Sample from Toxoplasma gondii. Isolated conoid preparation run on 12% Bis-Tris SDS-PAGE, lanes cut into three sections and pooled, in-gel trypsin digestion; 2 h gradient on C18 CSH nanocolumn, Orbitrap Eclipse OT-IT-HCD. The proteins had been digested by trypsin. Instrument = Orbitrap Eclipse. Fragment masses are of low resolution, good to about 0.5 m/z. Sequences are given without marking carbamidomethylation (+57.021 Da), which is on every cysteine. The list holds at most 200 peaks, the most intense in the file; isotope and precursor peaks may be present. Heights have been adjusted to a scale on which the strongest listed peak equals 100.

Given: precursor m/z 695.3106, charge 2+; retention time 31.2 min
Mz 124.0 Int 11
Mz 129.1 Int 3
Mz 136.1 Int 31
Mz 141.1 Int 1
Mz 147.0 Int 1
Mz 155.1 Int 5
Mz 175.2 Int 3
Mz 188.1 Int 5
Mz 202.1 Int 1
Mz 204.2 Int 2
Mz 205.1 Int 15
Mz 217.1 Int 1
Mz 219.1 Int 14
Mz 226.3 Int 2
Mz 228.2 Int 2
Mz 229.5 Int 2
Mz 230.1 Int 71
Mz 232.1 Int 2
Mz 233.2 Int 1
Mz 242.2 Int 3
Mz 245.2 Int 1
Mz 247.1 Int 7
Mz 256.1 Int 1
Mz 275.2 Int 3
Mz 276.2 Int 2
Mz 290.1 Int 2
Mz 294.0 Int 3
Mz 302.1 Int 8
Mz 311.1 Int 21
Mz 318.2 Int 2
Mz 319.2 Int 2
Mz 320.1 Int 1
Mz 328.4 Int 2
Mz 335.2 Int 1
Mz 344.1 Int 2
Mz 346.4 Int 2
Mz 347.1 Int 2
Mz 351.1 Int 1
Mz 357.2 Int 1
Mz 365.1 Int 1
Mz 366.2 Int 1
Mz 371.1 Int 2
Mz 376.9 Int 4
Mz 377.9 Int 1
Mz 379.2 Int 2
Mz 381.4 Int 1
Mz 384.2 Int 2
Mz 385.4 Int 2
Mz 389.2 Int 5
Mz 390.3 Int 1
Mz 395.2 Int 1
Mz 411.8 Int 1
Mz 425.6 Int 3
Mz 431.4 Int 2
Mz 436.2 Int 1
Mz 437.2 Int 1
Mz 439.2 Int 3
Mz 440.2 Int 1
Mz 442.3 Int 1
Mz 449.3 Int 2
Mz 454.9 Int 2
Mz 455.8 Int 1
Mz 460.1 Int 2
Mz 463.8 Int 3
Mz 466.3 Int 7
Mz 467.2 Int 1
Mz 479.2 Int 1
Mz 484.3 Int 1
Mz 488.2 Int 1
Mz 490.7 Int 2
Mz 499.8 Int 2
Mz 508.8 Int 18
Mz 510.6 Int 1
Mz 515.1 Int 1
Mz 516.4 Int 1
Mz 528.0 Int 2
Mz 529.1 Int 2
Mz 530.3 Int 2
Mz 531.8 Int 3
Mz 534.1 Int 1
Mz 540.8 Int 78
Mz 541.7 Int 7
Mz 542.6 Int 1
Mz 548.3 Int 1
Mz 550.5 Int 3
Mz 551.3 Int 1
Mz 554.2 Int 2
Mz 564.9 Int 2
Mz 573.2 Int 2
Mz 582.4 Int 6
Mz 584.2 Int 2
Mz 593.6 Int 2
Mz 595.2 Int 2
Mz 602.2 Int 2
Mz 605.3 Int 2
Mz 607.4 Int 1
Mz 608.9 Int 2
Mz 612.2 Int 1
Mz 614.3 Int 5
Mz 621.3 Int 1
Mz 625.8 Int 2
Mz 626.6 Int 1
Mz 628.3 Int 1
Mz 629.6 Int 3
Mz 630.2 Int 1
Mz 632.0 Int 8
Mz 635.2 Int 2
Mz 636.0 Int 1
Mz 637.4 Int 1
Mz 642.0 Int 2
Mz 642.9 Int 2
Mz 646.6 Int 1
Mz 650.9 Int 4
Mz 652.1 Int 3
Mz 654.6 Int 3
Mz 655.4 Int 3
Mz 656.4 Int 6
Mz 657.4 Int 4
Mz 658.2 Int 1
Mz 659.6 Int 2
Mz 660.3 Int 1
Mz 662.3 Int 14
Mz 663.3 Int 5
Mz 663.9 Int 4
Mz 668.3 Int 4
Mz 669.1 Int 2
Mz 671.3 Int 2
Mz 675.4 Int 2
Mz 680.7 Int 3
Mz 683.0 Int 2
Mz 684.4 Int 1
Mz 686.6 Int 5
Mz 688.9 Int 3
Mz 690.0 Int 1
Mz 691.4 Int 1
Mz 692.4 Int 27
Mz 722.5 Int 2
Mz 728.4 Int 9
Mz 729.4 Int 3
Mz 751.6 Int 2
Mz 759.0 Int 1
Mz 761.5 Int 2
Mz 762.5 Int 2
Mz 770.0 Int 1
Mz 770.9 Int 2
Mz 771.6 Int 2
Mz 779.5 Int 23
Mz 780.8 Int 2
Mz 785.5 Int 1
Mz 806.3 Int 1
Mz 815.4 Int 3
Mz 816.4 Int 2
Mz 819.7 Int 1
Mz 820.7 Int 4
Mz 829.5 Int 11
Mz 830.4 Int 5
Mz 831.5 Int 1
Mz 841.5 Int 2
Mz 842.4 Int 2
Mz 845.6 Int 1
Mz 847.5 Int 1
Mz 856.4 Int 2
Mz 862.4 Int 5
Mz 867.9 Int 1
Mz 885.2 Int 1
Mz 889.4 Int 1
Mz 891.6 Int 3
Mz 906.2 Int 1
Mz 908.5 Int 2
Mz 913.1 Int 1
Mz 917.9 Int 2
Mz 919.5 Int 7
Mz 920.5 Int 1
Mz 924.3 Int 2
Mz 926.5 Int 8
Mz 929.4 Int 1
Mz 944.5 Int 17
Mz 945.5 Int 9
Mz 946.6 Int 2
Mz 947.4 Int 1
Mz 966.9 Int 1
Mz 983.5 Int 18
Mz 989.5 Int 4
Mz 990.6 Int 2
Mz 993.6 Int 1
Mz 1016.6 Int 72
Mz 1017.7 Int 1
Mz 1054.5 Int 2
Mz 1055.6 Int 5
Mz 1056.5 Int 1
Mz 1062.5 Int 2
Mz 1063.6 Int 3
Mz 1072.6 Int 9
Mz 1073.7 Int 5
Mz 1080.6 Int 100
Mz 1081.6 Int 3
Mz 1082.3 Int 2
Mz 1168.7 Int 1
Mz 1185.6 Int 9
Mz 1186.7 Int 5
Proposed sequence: GM(+15.99)LQDTGMTYTR
Reliability: near certain, 99%
Molecular formula: C56H92N16O21S2
Calculated mass: 1388.6064 Da
Mass error: +0.2 ppm
Explained intensity: 16%
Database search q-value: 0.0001
Protein's organism: Toxoplasma gondii
Observed mass: 1388.607 Da
Order not shown by the fragments: G1-M2, G7-T11
Fragment matches:
| m/z | ion |
|---|---|
| 136.1 | Y immonium |
| 175.2 | y1 |
| 205.1 | b2 |
| 662.3 | b6 |
| 663.3 | b6 M+1 |
| 728.4 | y6 |
| 729.4 | y6 M+1 |
| 829.5 | y7 |
| 830.4 | y7 M+1 |
| 926.5 | y8-H2O |
| 944.5 | y8 |
| 945.5 | y8 M+1 |
| 1072.6 | y9 |
| 1073.7 | y9 M+1 |
| 1185.6 | y10 |
| 1186.7 | y10 M+1 |